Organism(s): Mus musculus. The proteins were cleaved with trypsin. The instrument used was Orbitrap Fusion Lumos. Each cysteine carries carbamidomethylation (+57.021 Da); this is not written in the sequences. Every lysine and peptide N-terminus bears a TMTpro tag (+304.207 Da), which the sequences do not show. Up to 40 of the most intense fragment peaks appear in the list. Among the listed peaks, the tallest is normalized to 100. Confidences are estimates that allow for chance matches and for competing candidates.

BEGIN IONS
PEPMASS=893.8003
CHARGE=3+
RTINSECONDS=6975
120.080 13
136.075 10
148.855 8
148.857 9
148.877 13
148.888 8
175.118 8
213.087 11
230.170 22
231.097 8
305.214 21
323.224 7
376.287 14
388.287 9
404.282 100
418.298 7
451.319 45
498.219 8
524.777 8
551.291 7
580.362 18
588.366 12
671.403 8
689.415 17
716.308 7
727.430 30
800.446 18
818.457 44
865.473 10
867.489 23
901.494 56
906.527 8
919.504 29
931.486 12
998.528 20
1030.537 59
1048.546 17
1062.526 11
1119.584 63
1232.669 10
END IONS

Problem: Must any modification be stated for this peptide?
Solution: Yes, it bears oxidation on M16.

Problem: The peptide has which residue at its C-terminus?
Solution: Lysine (K)

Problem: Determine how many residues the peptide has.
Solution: The peptide has 19 residues.

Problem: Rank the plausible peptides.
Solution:
- VPSTETEALASNLMGM[Oxidation]FEK (probable)

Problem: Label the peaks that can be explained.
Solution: 404.28 b(1), 1119.58 b(8), 1030.54 b(7)-H2O, 901.49 b(6)-H2O, 451.32 y(1), 818.46 b(5), 727.43 y(3), 919.50 b(6), 867.49 y(5)-CH4SO, 305.21 tag ion, 998.53 y(6)-CH4SO, 800.45 b(5)-H2O, 580.36 y(2), 689.42 b(4), 1048.55 b(7), 376.29 a(1), 120.08 imm F, 588.37 b(3), 931.49 y(5), 213.09 int(TE-H2O), 1062.53 y(6), 1232.67 b(9), 671.40 b(4)-H2O, 231.10 int(TE)

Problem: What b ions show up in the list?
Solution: b1, b3, b4, b5, b6, b7, b8 and b9.

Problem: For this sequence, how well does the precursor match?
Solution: The m/z should be 893.8004 in theory, so the error is -0.1 ppm.